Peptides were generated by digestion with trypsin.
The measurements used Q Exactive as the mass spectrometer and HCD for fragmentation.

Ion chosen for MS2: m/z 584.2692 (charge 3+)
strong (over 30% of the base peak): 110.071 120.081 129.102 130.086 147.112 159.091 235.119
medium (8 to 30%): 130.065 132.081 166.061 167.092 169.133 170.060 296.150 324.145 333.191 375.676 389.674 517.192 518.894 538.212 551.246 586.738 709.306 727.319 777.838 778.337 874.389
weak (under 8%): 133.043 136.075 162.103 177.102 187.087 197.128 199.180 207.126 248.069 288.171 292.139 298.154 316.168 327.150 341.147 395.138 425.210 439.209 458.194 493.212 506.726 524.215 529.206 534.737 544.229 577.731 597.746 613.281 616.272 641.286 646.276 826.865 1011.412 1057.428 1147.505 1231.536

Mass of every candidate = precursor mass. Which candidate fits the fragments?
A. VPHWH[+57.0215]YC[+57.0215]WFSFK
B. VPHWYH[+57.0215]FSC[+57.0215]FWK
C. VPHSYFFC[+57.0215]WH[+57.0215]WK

B
Matched b and y ions: 8 for A, 11 for B and 5 for C.

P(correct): 90%
Annotated peaks: 147.112 y1; 333.191 y2; 727.319 y5; 874.389 y6; 534.737 y7²⁺; 1231.536 y8; 616.272 y8²⁺; 709.306 y9²⁺; 777.838 y10²⁺; 518.894 y10³⁺; 551.246 y11³⁺; 197.128 b2; 439.209 b6²⁺; 129.102 y1-H2O; 130.086 y1-NH3; 316.168 y2-NH3; 169.133 a2; 207.126 internal-PH-CO; 235.119 internal-PH; 248.069 internal-SC[+57.0215]; 296.150 internal-HW-CO; 324.145 internal-HW; 395.138 internal-FSC[+57.0215]; 544.229 internal-WYH[+57.0215]; 778.337 internal-PHWYH[+57.0215]; 110.071 imm(H); 120.081 imm(F); 133.043 imm(C(cam)); 136.075 imm(Y); 159.091 imm(W)